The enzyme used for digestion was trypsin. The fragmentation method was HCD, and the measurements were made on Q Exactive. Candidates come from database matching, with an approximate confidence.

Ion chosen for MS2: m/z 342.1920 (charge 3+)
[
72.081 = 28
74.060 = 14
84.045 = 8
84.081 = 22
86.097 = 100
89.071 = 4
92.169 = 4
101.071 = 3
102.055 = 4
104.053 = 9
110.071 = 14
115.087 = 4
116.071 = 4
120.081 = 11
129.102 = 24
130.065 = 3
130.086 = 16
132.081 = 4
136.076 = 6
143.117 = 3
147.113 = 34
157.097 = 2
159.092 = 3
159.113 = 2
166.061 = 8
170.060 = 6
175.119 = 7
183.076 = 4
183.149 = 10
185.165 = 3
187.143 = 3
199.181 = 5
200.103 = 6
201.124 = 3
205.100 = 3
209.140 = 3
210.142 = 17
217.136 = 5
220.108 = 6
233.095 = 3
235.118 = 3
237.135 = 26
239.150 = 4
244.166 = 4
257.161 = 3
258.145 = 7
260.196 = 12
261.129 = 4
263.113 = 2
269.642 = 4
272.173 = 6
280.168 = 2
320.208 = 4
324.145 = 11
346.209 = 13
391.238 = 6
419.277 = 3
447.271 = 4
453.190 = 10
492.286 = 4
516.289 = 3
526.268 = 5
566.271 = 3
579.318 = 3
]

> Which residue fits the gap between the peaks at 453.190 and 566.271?
The interval measures 113.081 and matches leucine or isoleucine (L/I), residue mass 113.084.

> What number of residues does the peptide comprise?
A total of 8 residues.

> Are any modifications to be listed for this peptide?
No reportable modification.

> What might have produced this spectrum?
WHELLAQK, 98%

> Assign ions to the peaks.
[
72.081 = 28 unknown
74.060 = 14 y1^2+
84.045 = 8 Imm-E-H2O
84.081 = 22 Imm-K-NH3
86.097 = 100 Imm-L/I
89.071 = 4 unknown
92.169 = 4 unknown
101.071 = 3 Imm-Q
102.055 = 4 Imm-E
104.053 = 9 unknown
110.071 = 14 Imm-H
115.087 = 4 unknown
116.071 = 4 unknown
120.081 = 11 unknown
129.102 = 24 y1-H2O
130.065 = 3 unknown
130.086 = 16 y1-NH3
132.081 = 4 unknown
136.076 = 6 unknown
143.117 = 3 unknown
147.113 = 34 y1
157.097 = 2 unknown
159.092 = 3 Imm-W
159.113 = 2 unknown
166.061 = 8 unknown
170.060 = 6 unknown
175.119 = 7 unknown
183.076 = 4 unknown
183.149 = 10 unknown
185.165 = 3 unknown
187.143 = 3 unknown
199.181 = 5 unknown
200.103 = 6 AQ internal
201.124 = 3 unknown
205.100 = 3 unknown
209.140 = 3 unknown
210.142 = 17 unknown
217.136 = 5 unknown
220.108 = 6 unknown
233.095 = 3 unknown
235.118 = 3 unknown
237.135 = 26 unknown
239.150 = 4 unknown
244.166 = 4 unknown
257.161 = 3 y2-H2O
258.145 = 7 y2-NH3
260.196 = 12 unknown
261.129 = 4 unknown
263.113 = 2 unknown
269.642 = 4 unknown
272.173 = 6 unknown
280.168 = 2 unknown
320.208 = 4 unknown
324.145 = 11 b2
346.209 = 13 y3
391.238 = 6 unknown
419.277 = 3 unknown
447.271 = 4 unknown
453.190 = 10 b3
492.286 = 4 unknown
516.289 = 3 unknown
526.268 = 5 unknown
566.271 = 3 b4
579.318 = 3 unknown
]
Likely also present: VHPISTMIK (3+), giving b2 = 237.135; y2 = 260.196; y3 = 391.238; b4 = 447.271; y4 = 492.286; y5 = 579.318